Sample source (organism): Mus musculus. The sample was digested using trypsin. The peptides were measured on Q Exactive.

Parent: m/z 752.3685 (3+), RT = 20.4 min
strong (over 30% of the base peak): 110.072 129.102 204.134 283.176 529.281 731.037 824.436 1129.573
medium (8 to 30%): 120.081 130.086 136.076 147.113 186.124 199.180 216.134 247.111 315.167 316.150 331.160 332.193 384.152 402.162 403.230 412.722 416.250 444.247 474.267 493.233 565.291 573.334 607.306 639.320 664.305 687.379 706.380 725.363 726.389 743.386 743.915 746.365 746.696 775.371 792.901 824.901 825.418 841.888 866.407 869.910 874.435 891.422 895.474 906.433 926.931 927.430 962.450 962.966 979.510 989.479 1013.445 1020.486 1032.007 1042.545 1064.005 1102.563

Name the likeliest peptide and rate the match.
1) KSDIYVC(+57.02)M(+15.99)ISFAHNVAAQGK - 0.99

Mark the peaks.
110.07 (immonium H); 120.08 (immonium F); 129.10 (y1-H2O); 130.09 (y1-NH3); 136.08 (immonium Y); 147.11 (y1); 186.12 (y2-H2O); 204.13 (y2); 216.13 (b2); 315.17 (y3-NH3); 316.15 (internal SDI); 331.16 (b3); 332.19 (y3); 403.23 (y4); 412.72 (y8^2); 416.25 (a4); 444.25 (b4); 474.27 (y5); 565.29 (y11^2); 573.33 (y6); 607.31 (b5); 687.38 (y7); 706.38 (b6); 731.04 (prec-CH4SO^3); 746.37 (prec-H2O^3); 746.70 (prec-NH3^3); 775.37 (y14^2); 792.90 (y15-CH4SO^2); 824.44 (y8); 824.90 (y15^2); 841.89 (b14^2); 866.41 (b7); 874.44 (y16-CH4SO^2); 891.42 (b15^2); 895.47 (y9); 906.43 (y16^2); 926.93 (b16^2); 927.43 (b16^2 isotope); 962.45 (b17^2); 962.97 (y17^2); 1013.45 (b8); 1020.49 (y18^2); 1032.01 (y19-CH4SO^2); 1042.55 (y10); 1064.01 (y19^2); 1129.57 (y11)